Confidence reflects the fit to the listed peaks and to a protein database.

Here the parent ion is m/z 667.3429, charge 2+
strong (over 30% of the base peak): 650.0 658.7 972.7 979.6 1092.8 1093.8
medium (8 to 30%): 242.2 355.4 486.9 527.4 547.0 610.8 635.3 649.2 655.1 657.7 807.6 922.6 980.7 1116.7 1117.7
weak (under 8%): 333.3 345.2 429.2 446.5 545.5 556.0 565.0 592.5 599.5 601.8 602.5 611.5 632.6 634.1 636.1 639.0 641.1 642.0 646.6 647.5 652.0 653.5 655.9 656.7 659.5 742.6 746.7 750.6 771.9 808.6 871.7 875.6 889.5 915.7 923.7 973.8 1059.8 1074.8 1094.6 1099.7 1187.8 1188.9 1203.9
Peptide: IQLGDGSAM[+15.9949]QVAK
Assignment confidence: almost certain
Mods: oxidation on M9 | Elemental formula: C55H96N16O20S | Calculated monoisotopic mass: 1332.6708 Da | Mass error: +0.4 ppm | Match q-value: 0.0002 | Measured neutral mass: 1332.671 Da | Order not shown by the fragments: S7-A8, Q10-V11
Interpreted peaks:
mz,ion
592.5,y5+
750.6,y7+
807.6,y8+
922.6,y9+
979.6,y10+
1092.8,y11+
547.0,y11++
610.8,y12++
242.2,b2+
355.4,b3+
527.4,b5+
742.6,b8+
889.5,b9+
1116.7,b11+
1187.8,b12+
653.5,b7-H2O+
871.7,b9-H2O+
1099.7,b11-NH3+
658.7,p-H2O++
808.6,y8+ isotope
923.7,y9+ isotope
980.7,y10+ isotope
1093.8,y11+ isotope
1188.9,b12+ isotope

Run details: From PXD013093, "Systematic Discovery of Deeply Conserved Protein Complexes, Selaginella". Organism: Selaginella moellendorffii. Conditions of this sample: run type: fraction series; material: green tissue; extract: native protein extract, size exclusion chromatography; fraction: SEC fraction 12. Proteins were proteolysed with trypsin. Acquisition instrument: Orbitrap Fusion Lumos. The fragment scans are low resolution (about ±0.5 m/z).